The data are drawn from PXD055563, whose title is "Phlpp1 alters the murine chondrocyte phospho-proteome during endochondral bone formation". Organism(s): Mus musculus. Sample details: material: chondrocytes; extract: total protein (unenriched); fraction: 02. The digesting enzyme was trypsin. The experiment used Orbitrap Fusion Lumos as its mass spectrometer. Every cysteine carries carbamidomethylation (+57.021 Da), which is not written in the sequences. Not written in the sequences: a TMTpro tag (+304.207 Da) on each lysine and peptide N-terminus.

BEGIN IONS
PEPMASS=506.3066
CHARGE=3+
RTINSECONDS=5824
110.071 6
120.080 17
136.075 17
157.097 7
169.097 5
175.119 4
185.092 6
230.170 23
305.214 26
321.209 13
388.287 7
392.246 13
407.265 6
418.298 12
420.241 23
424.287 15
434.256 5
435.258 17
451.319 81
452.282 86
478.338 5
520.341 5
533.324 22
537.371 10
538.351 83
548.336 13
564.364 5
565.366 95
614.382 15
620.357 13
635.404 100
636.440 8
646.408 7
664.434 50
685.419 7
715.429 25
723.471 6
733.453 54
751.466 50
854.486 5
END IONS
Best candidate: FLVSMPSK
Certainty: 0.99
Elemental formula: C58[13C]14H119N11[15N]4O17S
Theoretical neutral mass: 1515.8980 Da
Precursor error: -0.0 ppm
Matched intensity: 72%
Cleavages seen: 7 of 7
Observed mass: 1515.898 Da
Peak identities: 120.080 -> immonium F; 157.097 -> internal PS-CO; 185.092 -> internal PS; 305.214 -> cleaved tag; 424.287 -> a1; 451.319 -> y1; 452.282 -> b1; 520.341 -> y2-H2O; 537.371 -> a2; 538.351 -> y2; 565.366 -> b2; 635.404 -> y3; 636.440 -> a3; 664.434 -> b3; 723.471 -> a4; 733.453 -> b4-H2O; 751.466 -> b4